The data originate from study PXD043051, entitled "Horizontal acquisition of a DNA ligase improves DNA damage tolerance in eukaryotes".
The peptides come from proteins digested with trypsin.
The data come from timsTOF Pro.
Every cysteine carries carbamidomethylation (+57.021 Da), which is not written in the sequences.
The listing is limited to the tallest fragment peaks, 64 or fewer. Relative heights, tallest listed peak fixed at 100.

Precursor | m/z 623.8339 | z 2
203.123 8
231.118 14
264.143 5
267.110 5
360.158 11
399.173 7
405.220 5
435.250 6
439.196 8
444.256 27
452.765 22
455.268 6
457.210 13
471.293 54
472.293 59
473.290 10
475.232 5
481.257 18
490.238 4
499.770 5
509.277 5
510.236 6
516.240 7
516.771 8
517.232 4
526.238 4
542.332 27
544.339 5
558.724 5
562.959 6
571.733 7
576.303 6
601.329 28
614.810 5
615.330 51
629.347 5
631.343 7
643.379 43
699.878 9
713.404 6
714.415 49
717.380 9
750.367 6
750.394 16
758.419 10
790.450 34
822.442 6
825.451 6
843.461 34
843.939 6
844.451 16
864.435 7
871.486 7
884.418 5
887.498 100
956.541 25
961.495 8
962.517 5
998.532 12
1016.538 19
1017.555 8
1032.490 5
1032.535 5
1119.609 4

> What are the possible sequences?
VMEPFTAPNLK (firm, 99%)

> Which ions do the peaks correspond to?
[(471.293, "y4"), (542.332, "y5"), (643.379, "y6"), (790.450, "y7"), (887.498, "y8"), (444.256, "y8²⁺"), (1016.538, "y9"), (231.118, "b2"), (360.158, "b3"), (457.210, "b4"), (435.250, "y8-H2O²⁺"), (998.532, "y9-H2O"), (499.770, "y9-H2O²⁺"), (439.196, "b4-H2O"), (203.123, "a2")]